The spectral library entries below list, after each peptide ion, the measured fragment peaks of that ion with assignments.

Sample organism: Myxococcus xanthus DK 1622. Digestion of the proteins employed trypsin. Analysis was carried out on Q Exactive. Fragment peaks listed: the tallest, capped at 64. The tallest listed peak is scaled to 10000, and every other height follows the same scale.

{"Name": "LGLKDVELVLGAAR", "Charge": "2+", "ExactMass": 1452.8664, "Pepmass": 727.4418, "peaks": [[101.071, 360], [102.055, 405, "imm E"], [110.072, 1426], [120.081, 2563], [129.102, 10000], [136.076, 577], [143.118, 398, "a2"], [158.093, 368, "y1-17"], [169.133, 505], [171.113, 831, "b2"], [173.129, 386], [175.119, 1675, "y1"], [177.102, 1310], [185.092, 389], [185.164, 409], [186.087, 405], [197.128, 418], [201.123, 434], [205.097, 744], [226.118, 428], [228.135, 301], [242.186, 1208, "internal-LK"], [244.130, 388, "internal-KD"], [246.156, 468, "y2"], [262.119, 558], [272.173, 337], [280.165, 706], [284.196, 460, "b3"], [298.176, 925], [299.208, 352, "internal-GLK"], [352.161, 360], [374.215, 1558, "y4"], [379.208, 767], [383.267, 407, "internal-LVLG"], [411.262, 350], [412.294, 412, "b4"], [414.231, 372], [465.247, 318], [487.298, 1588, "y5"], [509.309, 664, "b5-18"], [527.320, 1360, "b5"], [585.846, 2267, "y11^2"], [586.359, 2585], [587.373, 490], [598.389, 359, "a6"], [625.278, 353], [626.385, 958, "b6"], [642.395, 493], [670.897, 840, "y13^2"], [699.452, 2115, "y7"], [718.441, 363, "parent-18^2"], [755.434, 491, "b7"], [828.494, 3611, "y8"], [860.499, 4282], [927.562, 2749, "y9"], [967.584, 420, "b9"], [973.585, 1057], [1011.466, 296], [1042.588, 6367, "y10"], [1086.661, 347], [1148.523, 319], [1170.685, 1121, "y11"], [1173.695, 322], [1270.742, 337]]}
Match probability: 0.99

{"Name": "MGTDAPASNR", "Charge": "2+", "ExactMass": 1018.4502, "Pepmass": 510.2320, "peaks": [[72.082, 165], [74.061, 1048, "imm T"], [84.045, 634], [84.081, 412], [86.097, 2046], [87.056, 174, "imm N"], [102.055, 771], [104.053, 6089, "imm M"], [110.072, 518], [112.088, 281, "imm R-17"], [113.071, 336], [129.102, 156], [131.118, 907], [141.066, 427, "internal-GT-18"], [155.082, 585], [158.093, 285, "y1-17"], [159.076, 732, "internal-GT"], [161.074, 574, "a2"], [169.097, 293, "internal-AP"], [173.092, 1192], [175.119, 1185, "y1"], [187.071, 323, "internal-DA"], [189.069, 2358, "b2"], [189.086, 221, "internal-TD-28"], [199.072, 525, "internal-TD-18"], [201.069, 248], [201.087, 697], [217.082, 956, "internal-TD"], [242.150, 381], [244.112, 297], [256.093, 688, "internal-GTD-18"], [270.109, 610], [272.105, 172, "b3-18"], [272.646, 1442, "y5^2"], [274.103, 655, "internal-GTD"], [290.118, 811, "b3"], [299.136, 296], [308.163, 277, "y6^2"], [316.132, 174], [327.129, 511], [345.142, 512, "internal-GTDA"], [347.203, 326], [359.133, 221], [376.194, 553, "y3"], [382.174, 169], [383.155, 291], [387.133, 758, "b4-18"], [400.183, 390], [405.145, 524, "b4"], [430.172, 199], [435.707, 699, "y9-18^2"], [444.194, 335], [447.232, 767, "y4"], [458.173, 576, "b5-18"], [527.257, 648, "y5-17"], [533.267, 290], [544.284, 10000, "y5"], [615.321, 3730, "y6"], [662.311, 292], [730.348, 2035, "y7"], [777.337, 1029], [831.393, 865, "y8"], [870.404, 567, "y9-18"], [888.417, 2382, "y9"]]}
Match probability: 0.99

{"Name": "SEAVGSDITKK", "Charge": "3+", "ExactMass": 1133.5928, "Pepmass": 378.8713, "peaks": [[84.045, 858, "imm E-18"], [84.081, 1664, "imm K-17"], [86.097, 2537, "imm L/I"], [87.056, 367], [88.040, 421, "imm D"], [102.055, 2634, "imm E"], [110.072, 499], [120.081, 370], [126.055, 1914], [129.102, 2871, "y1-18"], [130.086, 615, "y1-17"], [143.118, 10000], [144.065, 570], [145.062, 260], [147.113, 1165, "y1"], [153.067, 319], [154.050, 2341], [155.082, 1360], [157.097, 552], [169.134, 2216], [171.076, 2189], [171.113, 2081], [172.060, 461], [173.092, 4763], [175.119, 530], [189.087, 6606, "a2"], [197.129, 648], [201.087, 2371], [201.124, 181], [217.082, 3840, "b2"], [227.114, 217], [230.150, 1615], [242.077, 201, "internal-GSD-18"], [260.088, 194, "internal-GSD"], [275.208, 896, "y2"], [278.166, 7485], [285.155, 1199], [288.118, 737, "b3"], [346.203, 620, "y6^2"], [358.207, 206], [359.159, 181, "internal-VGSD"], [359.204, 2700], [373.172, 414, "internal-GSDI"], [374.713, 1316, "y7^2"], [376.255, 1560, "y3"], [402.247, 192], [424.247, 799, "y8^2"], [440.260, 202], [456.204, 170], [458.272, 2568], [459.764, 190, "y9^2"], [472.251, 472], [474.220, 551], [489.340, 960, "y4"], [538.302, 171], [555.325, 5068], [569.305, 407], [585.345, 1371], [604.365, 529, "y5"], [620.329, 166], [691.400, 637, "y6"], [730.405, 609, "y7-18"], [748.420, 4553, "y7"], [847.487, 214, "y8"]]}
Match probability: 0.99

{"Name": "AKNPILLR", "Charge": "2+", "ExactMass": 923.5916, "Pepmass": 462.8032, "peaks": [[70.066, 1327, "imm P"], [72.082, 1124], [73.048, 349], [84.045, 258], [84.082, 1469, "imm K-17"], [86.097, 5024, "imm L/I"], [87.056, 415, "imm N"], [88.040, 1128], [91.058, 1025], [101.071, 213], [110.072, 264], [112.087, 282, "imm R-17"], [115.087, 211], [120.081, 570], [129.102, 10000], [136.076, 644], [141.102, 253], [147.113, 220], [155.118, 706], [157.133, 349], [158.093, 309, "y1-17"], [167.056, 825], [175.119, 1870, "y1"], [183.113, 1312, "b2-17"], [183.148, 286], [193.097, 462], [199.155, 316], [199.181, 292], [200.139, 9277, "b2"], [208.108, 610], [226.119, 547], [228.134, 3198], [232.141, 997], [242.113, 251], [243.145, 224], [251.151, 258], [254.113, 303], [271.140, 807], [282.180, 372], [288.203, 239, "y2"], [296.172, 247, "b3-18"], [297.155, 440, "b3-17"], [299.171, 234], [306.215, 585, "y5^2"], [314.182, 1143, "b3"], [323.207, 250], [341.018, 228], [341.218, 919], [346.212, 540], [359.029, 4595], [383.204, 515], [400.231, 1652], [401.287, 320, "y3"], [427.286, 241, "y7^2"], [429.088, 1287], [432.768, 565], [471.269, 1047], [514.372, 345, "y4"], [568.282, 432], [585.311, 4185], [611.424, 5464, "y5"], [698.394, 3147], [725.467, 4053, "y6"], [821.466, 631]]}
Match probability: 0.99